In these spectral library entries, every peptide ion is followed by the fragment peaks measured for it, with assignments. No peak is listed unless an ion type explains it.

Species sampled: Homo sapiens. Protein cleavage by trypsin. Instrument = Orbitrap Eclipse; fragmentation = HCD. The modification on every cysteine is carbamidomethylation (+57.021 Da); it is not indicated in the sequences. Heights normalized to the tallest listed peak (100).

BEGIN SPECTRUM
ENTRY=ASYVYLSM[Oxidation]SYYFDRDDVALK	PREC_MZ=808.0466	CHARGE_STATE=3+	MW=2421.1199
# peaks
136.076, 100 (imm Y)
304.129, 41 (b3-H2O+)
1001.966, 32 (y16++ 13C)
863.390, 24 (y14++)
1001.463, 23 (y16++)
235.144, 23 (internal YV-CO)
969.469, 22 (y16-CH4SO++)
816.459, 21 (y7+)
322.140, 18 (b3+)
147.113, 18 (y1+)
920.432, 18 (y15++ 13C)
919.935, 13 (y15++)
260.197, 13 (y2+)
888.434, 13 (y15-CH4SO++ 13C)
120.081, 11 (imm F)
430.300, 10 (y4+)
129.102, 10 (y1-H2O+)
421.206, 10 (b4+)
249.159, 10 (internal YL-CO)
331.235, 10 (y3+)
887.938, 9 (y15-CH4SO++)
263.139, 9 (internal YV)
393.214, 9 (a4+)
1241.613, 8 (y10+)
130.086, 7 (y1-NH3+)
1019.500, 7 (y17-CH4SO++ 13C)
1491.708, 7 (y12+)
1051.002, 6 (y17++)
746.355, 6 (y12++)
131.082, 5 (a2+)
159.076, 5 (b2+)
820.380, 5 (y13++ 13C)
1019.001, 5 (y17-CH4SO++)
277.154, 4 (internal YL)
251.101, 4 (internal SY)
1078.552, 4 (y9+)
223.108, 4 (internal SY-CO)
1404.672, 4 (y11+)
819.879, 4 (y13++)
END SPECTRUM
Probability correct: 0.99

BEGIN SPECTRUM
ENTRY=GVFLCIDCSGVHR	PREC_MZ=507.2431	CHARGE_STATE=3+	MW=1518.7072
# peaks
120.081, 100 (imm F)
129.102, 37 (a2+)
830.354, 24 (y7+)
246.127, 13 (internal LC-CO)
943.444, 11 (y8+)
715.334, 11 (y6+)
552.240, 10 (y9++)
1103.474, 9 (y9+)
133.043, 8 (imm C(cam))
175.119, 6 (y1+)
555.300, 6 (y5+)
274.121, 6 (internal LC)
157.097, 5 (b2+)
468.268, 5 (y4+)
END SPECTRUM
Probability correct: 0.99

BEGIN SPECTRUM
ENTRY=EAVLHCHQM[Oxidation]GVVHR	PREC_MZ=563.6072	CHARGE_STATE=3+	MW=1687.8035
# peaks
201.087, 100 (b2+)
175.119, 96 (y1+)
638.793, 96 (y10++)
567.335, 90 (y5+)
557.604, 85 (prec-H2O+++)
570.266, 76 (y9++)
606.796, 75 (y10-CH4SO++)
173.092, 63 (a2+)
744.876, 56 (y12++)
695.332, 53 (y11++)
411.244, 52 (y3+)
300.154, 41 (b3+)
663.330, 38 (y11-CH4SO++)
END SPECTRUM
Probability correct: 0.95